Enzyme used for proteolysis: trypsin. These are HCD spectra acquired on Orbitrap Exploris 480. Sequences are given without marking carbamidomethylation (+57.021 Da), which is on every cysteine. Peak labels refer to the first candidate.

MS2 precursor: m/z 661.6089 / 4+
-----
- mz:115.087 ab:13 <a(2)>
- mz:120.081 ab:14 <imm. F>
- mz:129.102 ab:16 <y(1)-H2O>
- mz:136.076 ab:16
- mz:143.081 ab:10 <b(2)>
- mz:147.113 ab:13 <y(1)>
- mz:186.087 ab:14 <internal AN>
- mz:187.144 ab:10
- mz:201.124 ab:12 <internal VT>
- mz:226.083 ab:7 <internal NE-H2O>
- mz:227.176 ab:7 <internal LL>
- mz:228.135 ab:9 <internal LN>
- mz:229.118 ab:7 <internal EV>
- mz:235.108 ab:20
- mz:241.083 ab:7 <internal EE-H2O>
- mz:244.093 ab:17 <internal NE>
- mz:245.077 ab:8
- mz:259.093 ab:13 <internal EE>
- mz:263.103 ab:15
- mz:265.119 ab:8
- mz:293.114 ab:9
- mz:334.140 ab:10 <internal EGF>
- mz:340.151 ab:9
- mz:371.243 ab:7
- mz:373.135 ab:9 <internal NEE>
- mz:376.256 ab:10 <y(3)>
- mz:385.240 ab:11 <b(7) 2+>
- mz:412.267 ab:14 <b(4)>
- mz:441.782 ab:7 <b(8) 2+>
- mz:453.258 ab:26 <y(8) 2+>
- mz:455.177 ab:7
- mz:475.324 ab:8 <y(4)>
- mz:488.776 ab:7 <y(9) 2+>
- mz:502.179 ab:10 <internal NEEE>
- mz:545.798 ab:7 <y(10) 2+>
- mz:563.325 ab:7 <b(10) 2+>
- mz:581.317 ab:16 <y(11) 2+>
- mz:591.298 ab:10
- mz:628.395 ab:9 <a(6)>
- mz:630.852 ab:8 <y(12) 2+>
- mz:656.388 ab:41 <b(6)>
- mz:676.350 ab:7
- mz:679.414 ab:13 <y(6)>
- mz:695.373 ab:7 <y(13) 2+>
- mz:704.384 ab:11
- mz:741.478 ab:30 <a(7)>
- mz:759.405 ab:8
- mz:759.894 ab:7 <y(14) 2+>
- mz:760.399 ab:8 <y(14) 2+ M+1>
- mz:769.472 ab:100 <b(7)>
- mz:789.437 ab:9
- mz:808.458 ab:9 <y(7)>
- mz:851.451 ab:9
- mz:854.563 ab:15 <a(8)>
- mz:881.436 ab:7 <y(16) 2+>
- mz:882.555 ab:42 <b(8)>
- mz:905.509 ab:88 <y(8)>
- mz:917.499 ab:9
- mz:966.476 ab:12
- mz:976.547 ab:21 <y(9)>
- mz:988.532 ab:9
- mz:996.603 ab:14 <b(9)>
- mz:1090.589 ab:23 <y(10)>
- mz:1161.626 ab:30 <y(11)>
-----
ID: AAIRPFLLNEEEVANAPEGFVTKK (0.99)
Modified residues: none
Elemental formula: C120H191N31O36
Precursor mass error: -0.1 ppm
Matched intensity: 80%
Bonds covered: 18 of 23
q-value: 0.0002
Neutral mass: 2642.406 Da
Specificity: one end was not made by the enzyme